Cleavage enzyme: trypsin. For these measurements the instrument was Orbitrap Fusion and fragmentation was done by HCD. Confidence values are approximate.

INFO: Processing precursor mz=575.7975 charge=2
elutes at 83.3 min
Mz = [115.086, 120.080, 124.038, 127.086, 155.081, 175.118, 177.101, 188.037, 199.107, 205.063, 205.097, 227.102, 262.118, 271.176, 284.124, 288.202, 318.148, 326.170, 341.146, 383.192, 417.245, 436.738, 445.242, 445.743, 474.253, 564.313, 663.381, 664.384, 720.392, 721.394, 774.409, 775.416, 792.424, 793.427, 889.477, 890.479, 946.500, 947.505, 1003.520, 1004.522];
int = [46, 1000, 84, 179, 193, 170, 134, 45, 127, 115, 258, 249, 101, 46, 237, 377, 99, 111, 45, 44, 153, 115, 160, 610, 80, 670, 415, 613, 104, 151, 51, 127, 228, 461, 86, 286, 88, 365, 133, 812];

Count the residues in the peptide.
Its length is 10 residues.

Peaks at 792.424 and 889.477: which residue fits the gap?
The match is proline (P): gap 97.053, residue mass 97.053.

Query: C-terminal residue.
Arginine, written R.

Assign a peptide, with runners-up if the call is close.
* FGGPEVFELR	very high, 99%

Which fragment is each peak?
[(120.08, "F immonium"), (564.31, "y4"), (663.38, "y5"), (288.20, "y2"), (205.10, "b2"), (227.10, "int(PE)"), (284.12, "int(GPE)"), (792.42, "y6"), (155.08, "int(GP)"), (127.09, "int(GP-CO)"), (175.12, "y1"), (445.24, "y7^2"), (417.25, "y3"), (177.10, "a2"), (1003.52, "y9"), (199.11, "int(PE-CO)"), (326.17, "int(PEV)"), (262.12, "b3"), (946.50, "y8"), (889.48, "y7"), (774.41, "y6-H2O"), (271.18, "y2-NH3"), (341.15, "int(GGPE)"), (383.19, "int(GPEV)")]

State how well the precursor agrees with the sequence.
The error is -1.2 ppm, given a calculated m/z of 575.7982.

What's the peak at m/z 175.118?
Peak at m/z 175.118, assigned y1: the last residue (R), charge 1+.

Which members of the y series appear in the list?
y1, y2, y3, y4, y5, y6, y7, y8 and y9.

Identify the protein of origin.
Zinc-binding dehydrogenase, putative (Q8LBA4), residues 40 to 49; it is shared, with other genes numbering 1.